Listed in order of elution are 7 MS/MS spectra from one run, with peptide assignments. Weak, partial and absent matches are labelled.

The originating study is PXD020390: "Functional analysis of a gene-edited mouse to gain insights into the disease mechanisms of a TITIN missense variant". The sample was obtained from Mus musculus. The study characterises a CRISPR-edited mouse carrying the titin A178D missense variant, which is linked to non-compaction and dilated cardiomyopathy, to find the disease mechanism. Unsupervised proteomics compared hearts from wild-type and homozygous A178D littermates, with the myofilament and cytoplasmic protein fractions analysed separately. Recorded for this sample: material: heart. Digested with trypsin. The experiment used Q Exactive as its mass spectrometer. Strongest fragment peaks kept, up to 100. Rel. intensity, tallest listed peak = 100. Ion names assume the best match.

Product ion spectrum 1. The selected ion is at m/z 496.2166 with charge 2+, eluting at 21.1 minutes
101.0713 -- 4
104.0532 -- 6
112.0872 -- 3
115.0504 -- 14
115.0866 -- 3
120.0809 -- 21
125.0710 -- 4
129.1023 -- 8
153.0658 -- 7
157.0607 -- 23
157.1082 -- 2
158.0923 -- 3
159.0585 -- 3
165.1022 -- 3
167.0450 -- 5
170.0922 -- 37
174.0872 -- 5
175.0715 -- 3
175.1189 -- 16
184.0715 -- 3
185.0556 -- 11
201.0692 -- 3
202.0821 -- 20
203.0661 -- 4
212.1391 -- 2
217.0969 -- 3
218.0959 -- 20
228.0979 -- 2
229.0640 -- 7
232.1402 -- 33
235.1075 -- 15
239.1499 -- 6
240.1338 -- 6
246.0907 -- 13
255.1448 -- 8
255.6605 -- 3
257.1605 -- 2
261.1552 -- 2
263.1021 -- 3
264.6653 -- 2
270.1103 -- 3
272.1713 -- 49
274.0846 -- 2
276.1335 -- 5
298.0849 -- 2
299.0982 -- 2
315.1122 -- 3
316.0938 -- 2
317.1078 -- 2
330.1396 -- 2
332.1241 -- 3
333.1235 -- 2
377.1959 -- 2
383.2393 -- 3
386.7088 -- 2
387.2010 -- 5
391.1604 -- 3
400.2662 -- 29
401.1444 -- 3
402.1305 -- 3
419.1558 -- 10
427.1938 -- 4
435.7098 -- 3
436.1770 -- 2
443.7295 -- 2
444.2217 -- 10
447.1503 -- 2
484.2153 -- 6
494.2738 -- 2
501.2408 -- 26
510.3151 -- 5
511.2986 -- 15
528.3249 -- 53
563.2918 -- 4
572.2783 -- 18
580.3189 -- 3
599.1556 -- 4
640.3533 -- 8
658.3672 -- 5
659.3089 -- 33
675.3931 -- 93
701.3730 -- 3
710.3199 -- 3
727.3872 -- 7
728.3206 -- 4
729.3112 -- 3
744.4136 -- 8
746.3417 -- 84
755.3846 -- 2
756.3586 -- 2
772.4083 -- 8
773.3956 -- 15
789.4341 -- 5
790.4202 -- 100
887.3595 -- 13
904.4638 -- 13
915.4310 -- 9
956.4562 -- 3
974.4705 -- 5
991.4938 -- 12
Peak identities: 175.1189 y1 +R, 232.1402 y2 +G, 444.2217 y4 +PD, 501.2408 y5 +G, 572.2783 y6 +A, 659.3089 y7 +S, 746.3417 y8 +S, 246.0907 b2 +NM, 333.1235 b3 +S, 157.1082 y1-H2O, 158.0923 y1-NH3, 330.1396 y3-NH3, 427.1938 y4-NH3, 484.2153 y5-NH3, 729.3112 y8-NH3, 229.0640 b2-NH3, 315.1122 b3-H2O, 316.0938 b3-NH3, 218.0959 a2, 270.1103 internal-GPD, 104.0532 Imm-M, 112.0872 Imm-R-NH3
Match: NMSSAGPDGR (99%)
Probable co-eluting peptide: SNNFQKPR, 2+, precursor 495.76. Ions: 202.0821 b2, 272.1713 y2, 400.2662 y3, 528.3249 y4, 675.3931 y5, 789.4341 y6

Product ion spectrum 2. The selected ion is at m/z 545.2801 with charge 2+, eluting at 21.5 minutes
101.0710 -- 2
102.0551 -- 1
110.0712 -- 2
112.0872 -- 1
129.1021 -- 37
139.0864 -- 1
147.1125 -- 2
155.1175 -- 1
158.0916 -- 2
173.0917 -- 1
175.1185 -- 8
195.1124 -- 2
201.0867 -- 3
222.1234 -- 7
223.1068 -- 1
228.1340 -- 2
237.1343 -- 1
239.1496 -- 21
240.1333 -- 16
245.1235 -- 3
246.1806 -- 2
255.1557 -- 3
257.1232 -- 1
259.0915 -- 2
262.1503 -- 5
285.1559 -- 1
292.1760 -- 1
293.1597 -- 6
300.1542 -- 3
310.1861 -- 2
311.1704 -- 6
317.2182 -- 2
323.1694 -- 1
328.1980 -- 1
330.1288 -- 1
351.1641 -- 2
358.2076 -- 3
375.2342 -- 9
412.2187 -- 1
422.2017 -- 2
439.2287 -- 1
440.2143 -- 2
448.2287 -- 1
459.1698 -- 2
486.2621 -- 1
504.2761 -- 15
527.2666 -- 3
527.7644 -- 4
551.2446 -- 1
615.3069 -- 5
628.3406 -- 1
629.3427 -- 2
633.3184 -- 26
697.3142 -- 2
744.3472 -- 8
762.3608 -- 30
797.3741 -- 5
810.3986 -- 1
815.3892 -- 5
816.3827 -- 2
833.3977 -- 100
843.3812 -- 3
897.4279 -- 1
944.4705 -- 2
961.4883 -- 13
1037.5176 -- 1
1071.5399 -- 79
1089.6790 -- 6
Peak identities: 175.1185 y1 +R, 262.1503 y2 +S, 375.2342 y3 +L, 504.2761 y4 +E, 633.3184 y5 +E, 762.3608 y6 +E, 833.3977 y7 +A, 961.4883 y8 +K, 328.1980 b3 +QKA, 158.0916 y1-NH3, 245.1235 y2-NH3, 358.2076 y3-NH3, 486.2621 y4-H2O, 615.3069 y5-H2O, 744.3472 y6-H2O, 815.3892 y7-H2O, 944.4705 y8-NH3, 239.1496 b2-H2O, 240.1333 b2-NH3, 310.1861 b3-H2O, 311.1704 b3-NH3, 439.2287 b4-H2O, 440.2143 b4-NH3, 697.3142 b6-H2O, 810.3986 b7-H2O, 897.4279 b8-H2O, 101.0710 a1, 173.0917 internal-AE-CO, 201.0867 internal-AE, 259.0915 internal-EE, 330.1288 internal-AEE, 459.1698 internal-AEEE, 102.0551 Imm-E, 112.0872 Imm-R-NH3
Match: QKAEEELSR (99%)

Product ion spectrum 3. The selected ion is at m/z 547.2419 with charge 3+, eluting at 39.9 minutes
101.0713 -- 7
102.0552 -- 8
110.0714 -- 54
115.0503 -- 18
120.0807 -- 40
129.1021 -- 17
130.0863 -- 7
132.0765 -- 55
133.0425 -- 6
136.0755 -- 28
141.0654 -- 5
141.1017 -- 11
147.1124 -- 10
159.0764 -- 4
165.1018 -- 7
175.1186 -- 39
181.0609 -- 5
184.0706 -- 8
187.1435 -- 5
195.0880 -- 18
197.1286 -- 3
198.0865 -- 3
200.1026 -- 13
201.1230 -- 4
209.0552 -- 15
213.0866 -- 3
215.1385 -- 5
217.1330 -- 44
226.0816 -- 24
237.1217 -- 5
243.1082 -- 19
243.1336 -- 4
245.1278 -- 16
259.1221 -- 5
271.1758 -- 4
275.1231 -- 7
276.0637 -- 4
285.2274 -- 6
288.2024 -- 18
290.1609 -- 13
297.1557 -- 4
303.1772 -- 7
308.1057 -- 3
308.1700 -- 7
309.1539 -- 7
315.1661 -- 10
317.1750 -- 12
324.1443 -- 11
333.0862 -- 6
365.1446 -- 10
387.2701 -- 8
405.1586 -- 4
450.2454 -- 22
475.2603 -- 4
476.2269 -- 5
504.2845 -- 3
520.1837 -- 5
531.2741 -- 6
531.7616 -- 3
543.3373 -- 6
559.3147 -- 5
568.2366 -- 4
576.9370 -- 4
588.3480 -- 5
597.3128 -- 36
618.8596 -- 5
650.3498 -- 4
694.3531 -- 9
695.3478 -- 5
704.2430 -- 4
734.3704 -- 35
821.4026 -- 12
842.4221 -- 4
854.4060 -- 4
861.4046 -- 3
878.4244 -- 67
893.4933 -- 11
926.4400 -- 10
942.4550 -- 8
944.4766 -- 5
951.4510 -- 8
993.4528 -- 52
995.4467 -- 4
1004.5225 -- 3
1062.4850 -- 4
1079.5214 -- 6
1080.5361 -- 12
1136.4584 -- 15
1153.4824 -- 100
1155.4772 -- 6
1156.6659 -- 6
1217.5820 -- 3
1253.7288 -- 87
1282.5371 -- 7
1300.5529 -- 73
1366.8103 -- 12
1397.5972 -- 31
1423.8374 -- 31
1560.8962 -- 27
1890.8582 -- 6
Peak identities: 175.1186 y1 +R, 303.1772 y2 +Q, 450.2454 y3 +F, 597.3128 y4 +F, 734.3704 y5 +H, 821.4026 y6 +S, 878.4244 y7 +G, 993.4528 y8 +D, 1153.4824 y9 +C[+57.0215], 1300.5529 y10 +F, 1397.5972 y11 +P, 243.1082 b2 +NQ, 861.4046 y7-NH3, 1136.4584 y9-NH3, 568.2366 y9-H2O++, 1282.5371 y10-H2O, 226.0816 b2-NH3, 217.1330 internal-PF-CO, 245.1278 internal-PF, 276.0637 internal-C[+57.0215]D, 308.1057 internal-FC[+57.0215], 333.0862 internal-C[+57.0215]DG, 405.1586 internal-PFC[+57.0215], 520.1837 internal-PFC[+57.0215]D, 101.0713 Imm-Q, 110.0714 Imm-H, 120.0807 Imm-F, 133.0425 Imm-C(cam)
Match: NQPFC[+57.0215]DGSHFFQR (99%)

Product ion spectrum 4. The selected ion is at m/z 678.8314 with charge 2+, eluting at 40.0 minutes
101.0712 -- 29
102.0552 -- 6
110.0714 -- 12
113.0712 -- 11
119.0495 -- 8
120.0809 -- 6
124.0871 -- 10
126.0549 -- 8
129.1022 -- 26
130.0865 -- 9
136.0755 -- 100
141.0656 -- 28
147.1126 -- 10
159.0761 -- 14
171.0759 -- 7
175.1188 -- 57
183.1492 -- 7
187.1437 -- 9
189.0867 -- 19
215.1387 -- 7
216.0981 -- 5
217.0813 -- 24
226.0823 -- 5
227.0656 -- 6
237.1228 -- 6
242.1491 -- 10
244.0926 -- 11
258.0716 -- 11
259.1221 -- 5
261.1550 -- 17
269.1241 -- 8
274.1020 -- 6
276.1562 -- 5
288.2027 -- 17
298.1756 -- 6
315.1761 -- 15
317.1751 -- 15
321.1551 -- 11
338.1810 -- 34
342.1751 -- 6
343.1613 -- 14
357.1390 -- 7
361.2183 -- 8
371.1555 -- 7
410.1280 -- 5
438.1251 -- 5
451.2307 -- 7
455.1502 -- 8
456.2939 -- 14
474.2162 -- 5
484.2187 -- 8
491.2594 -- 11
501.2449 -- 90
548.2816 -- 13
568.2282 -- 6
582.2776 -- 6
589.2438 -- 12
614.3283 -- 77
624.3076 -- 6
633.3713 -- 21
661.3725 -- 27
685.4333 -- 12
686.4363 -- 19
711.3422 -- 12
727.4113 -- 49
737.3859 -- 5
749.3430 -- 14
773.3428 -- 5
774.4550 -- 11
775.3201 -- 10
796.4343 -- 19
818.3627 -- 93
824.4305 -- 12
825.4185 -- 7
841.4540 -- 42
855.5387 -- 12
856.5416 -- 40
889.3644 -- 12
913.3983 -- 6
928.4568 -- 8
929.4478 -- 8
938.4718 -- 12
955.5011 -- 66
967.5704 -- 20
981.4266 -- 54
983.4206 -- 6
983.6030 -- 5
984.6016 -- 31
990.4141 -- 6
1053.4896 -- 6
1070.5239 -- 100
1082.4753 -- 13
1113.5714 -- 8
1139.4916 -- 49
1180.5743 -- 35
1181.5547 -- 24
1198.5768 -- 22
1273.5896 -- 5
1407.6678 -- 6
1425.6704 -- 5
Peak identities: 175.1188 y1 +R, 338.1810 y2 +Y, 501.2449 y3 +Y, 614.3283 y4 +L, 727.4113 y5 +L, 841.4540 y6 +N, 955.5011 y7 +N, 1070.5239 y8 +D, 1198.5768 y9 +Q, 159.0761 b2 +GT, 321.1551 y2-NH3, 484.2187 y3-NH3, 824.4305 y6-NH3, 938.4718 y7-NH3, 1053.4896 y8-NH3, 1180.5743 y9-H2O, 1181.5547 y9-NH3, 141.0656 b2-H2O, 269.1241 b3-H2O, 216.0981 internal-QD-CO, 244.0926 internal-QD, 342.1751 internal-NNL, 101.0712 Imm-Q, 136.0755 Imm-Y
Match: GTQDNNLLYYR (99%)

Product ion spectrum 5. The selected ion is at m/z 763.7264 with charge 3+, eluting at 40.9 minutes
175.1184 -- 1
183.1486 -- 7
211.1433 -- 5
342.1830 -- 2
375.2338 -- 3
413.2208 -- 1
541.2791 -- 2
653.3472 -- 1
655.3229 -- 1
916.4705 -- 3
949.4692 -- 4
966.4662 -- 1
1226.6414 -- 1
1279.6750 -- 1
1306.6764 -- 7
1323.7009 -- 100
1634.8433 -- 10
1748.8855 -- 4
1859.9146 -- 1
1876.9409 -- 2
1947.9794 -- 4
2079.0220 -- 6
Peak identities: none
Match: no peptide assigned

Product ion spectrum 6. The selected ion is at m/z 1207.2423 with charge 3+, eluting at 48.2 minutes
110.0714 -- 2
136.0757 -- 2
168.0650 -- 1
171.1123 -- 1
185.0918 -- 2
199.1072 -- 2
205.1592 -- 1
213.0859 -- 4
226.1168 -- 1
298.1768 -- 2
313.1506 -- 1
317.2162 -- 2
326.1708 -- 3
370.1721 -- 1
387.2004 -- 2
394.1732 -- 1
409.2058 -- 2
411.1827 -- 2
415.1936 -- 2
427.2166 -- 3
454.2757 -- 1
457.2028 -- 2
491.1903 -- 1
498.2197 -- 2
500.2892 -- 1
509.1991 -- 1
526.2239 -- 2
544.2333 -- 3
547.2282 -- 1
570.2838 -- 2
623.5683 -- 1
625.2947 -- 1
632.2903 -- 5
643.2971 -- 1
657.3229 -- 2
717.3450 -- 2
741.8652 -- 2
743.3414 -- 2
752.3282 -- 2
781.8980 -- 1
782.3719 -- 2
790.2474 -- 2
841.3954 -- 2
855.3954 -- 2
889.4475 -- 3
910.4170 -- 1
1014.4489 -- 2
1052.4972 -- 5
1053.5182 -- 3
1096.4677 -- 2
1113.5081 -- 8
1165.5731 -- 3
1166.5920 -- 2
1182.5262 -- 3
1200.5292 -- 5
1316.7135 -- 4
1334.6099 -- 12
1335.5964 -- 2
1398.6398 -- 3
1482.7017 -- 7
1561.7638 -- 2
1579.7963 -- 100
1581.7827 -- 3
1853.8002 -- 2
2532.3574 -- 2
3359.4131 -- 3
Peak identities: 317.2162 y3 +AVK, 454.2757 y4 +H, 889.4475 y8, 1052.4972 y9 +Y, 1165.5731 y10 +I, 741.8652 y13++ +PGY, 1579.7963 y14 +P, 185.0918 b2 +SP, 457.2028 b5 +SAN, 544.2333 b6 +S, 1014.4489 b11, 1113.5081 b12 +V, 1200.5292 b13 +S, 1398.6398 b15 +PT, 1561.7638 y14-H2O, 526.2239 b6-H2O, 752.3282 b8-NH3, 1096.4677 b12-NH3, 1182.5262 b13-H2O, 171.1123 internal-AV, 199.1072 internal-PT, 213.0859 internal-PD, 226.1168 internal-PQ, 313.1506 internal-SPQ, 326.1708 internal-PDI, 370.1721 internal-PSAN, 411.1827 internal-PTPD, 415.1936 internal-PPGY, 427.2166 internal-TPDI, 570.2838 internal-PQSSAV, 110.0714 Imm-H, 136.0757 Imm-Y
Match: SPSANSPQSSAVSPTPDITSEPPGYIYSSNFHAVK (90%)

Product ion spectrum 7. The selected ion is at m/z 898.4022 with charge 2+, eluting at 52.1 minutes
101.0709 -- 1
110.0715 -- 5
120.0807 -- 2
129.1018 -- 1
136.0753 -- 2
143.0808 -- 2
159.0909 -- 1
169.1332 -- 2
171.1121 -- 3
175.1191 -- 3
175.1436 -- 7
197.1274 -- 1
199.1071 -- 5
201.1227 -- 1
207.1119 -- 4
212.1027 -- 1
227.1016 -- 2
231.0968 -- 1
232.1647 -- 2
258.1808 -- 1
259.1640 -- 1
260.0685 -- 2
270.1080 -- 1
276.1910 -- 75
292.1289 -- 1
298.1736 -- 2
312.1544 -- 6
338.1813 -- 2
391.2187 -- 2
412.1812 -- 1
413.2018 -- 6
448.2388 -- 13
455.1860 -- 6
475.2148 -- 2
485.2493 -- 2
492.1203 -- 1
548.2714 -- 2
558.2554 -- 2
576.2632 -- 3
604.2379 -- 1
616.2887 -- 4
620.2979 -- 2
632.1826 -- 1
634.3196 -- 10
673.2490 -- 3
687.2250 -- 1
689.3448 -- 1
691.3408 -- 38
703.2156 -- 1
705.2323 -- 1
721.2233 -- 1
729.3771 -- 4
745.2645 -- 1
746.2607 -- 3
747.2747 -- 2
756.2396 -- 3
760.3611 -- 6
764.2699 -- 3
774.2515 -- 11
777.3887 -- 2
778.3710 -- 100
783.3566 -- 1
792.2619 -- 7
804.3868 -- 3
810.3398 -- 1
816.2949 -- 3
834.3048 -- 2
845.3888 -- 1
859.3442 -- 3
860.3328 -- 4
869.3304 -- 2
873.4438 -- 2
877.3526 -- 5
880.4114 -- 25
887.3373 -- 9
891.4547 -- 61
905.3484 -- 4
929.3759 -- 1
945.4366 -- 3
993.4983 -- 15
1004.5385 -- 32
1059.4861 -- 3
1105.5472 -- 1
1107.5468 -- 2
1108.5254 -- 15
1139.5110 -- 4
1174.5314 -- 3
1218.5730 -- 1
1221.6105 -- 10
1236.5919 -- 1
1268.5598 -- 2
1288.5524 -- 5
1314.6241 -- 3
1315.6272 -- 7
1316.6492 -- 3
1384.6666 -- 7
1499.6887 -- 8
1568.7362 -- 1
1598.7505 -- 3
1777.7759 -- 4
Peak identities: none
Match: no reliable match